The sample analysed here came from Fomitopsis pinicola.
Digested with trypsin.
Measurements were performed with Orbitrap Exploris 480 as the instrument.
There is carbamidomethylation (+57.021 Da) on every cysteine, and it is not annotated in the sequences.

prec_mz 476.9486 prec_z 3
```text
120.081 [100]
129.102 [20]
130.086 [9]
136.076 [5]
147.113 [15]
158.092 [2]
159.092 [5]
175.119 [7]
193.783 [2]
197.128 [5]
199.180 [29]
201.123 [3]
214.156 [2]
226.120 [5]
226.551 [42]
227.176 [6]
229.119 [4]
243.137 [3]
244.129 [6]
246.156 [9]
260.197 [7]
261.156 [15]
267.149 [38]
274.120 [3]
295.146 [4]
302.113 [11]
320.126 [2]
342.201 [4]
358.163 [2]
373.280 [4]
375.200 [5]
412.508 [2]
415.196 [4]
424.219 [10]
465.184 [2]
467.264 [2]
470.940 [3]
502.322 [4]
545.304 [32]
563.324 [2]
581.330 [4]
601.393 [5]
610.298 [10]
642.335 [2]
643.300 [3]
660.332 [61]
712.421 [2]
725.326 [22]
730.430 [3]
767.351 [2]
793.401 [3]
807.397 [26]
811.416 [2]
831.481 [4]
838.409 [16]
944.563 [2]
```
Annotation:
147.113,y(1) +K
260.197,y(2) +I
373.280,y(3) +I
502.322,y(4) +E
601.393,y(5) +V
730.430,y(6) +E
831.481,y(7) +T
944.563,y(8) +L
243.137,b(4)^2
129.102,y(1)-H2O
130.086,y(1)-NH3
712.421,y(6)-H2O
467.264,b(4)-H2O
581.330,b(5)-NH3
811.416,b(7)-NH3
214.156,a(2)
470.940,p-H2O^3
Top candidate: QLDKLTEVEIIK
Confidence in the match: 0.90
PTMs: none; Formula: C64H113N15O21; Calculated mass: 1427.8235 Da; Explained intensity: 15%; Backbone bonds with an ion: 8 of 11
Further peaks fit a co-eluting peptide: ILDWYNK (2+), giving b(2) 227.176, y(2) 261.156, b(3) 342.201, y(3) 424.219, y(4) 610.298, y(5) 725.326, y(6) 838.409